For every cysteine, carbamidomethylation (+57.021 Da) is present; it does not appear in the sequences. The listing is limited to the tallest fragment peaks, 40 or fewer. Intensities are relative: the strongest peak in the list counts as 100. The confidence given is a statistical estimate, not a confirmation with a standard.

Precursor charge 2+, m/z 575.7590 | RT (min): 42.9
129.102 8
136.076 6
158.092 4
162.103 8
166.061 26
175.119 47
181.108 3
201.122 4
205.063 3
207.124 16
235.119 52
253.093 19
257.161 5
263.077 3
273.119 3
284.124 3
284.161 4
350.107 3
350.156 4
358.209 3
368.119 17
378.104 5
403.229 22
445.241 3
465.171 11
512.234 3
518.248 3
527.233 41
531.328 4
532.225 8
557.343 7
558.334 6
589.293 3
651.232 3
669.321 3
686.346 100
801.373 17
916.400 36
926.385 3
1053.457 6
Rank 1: PHDDPADIDR, probability 99%
Chemical formula: C47H71N15O19
Calculated mass: 1149.5051 Da
Precursor error: -1.4 ppm
Matched intensity: 77%
Cleavages seen: 7 of 9
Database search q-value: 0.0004
Precursor neutral mass: 1149.503 Da
Specificity: one end was not made by the enzyme
Residues whose order the peaks leave open: A6-D7, I8-D9
Fragment matches:
129.102 8 n/a
136.076 6 n/a
158.092 4 y1-NH3+
162.103 8 n/a
166.061 26 n/a
175.119 47 y1+
181.108 3 n/a
201.122 4 n/a
205.063 3 n/a
207.124 16 a2+
235.119 52 b2+
253.093 19 HD internal
257.161 5 n/a
263.077 3 n/a
273.119 3 y2-NH3+
284.124 3 DPA internal
284.161 4 n/a
350.107 3 n/a
350.156 4 n/a
358.209 3 n/a
368.119 17 HDD internal
378.104 5 n/a
403.229 22 y3+
445.241 3 n/a
465.171 11 b4+
512.234 3 PADID internal
518.248 3 n/a
527.233 41 y9++
531.328 4 n/a
532.225 8 n/a
557.343 7 n/a
558.334 6 n/a
589.293 3 y5+
651.232 3 n/a
669.321 3 y6-NH3+
686.346 100 y6+
801.373 17 y7+
916.400 36 y8+
926.385 3 n/a
1053.457 6 y9+

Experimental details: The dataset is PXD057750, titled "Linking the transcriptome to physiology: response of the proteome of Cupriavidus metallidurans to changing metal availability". The sample was taken from Cupriavidus metallidurans CH34. The proteins were cleaved with trypsin. MS2 spectra: HCD, acquired on Orbitrap Exploris 480.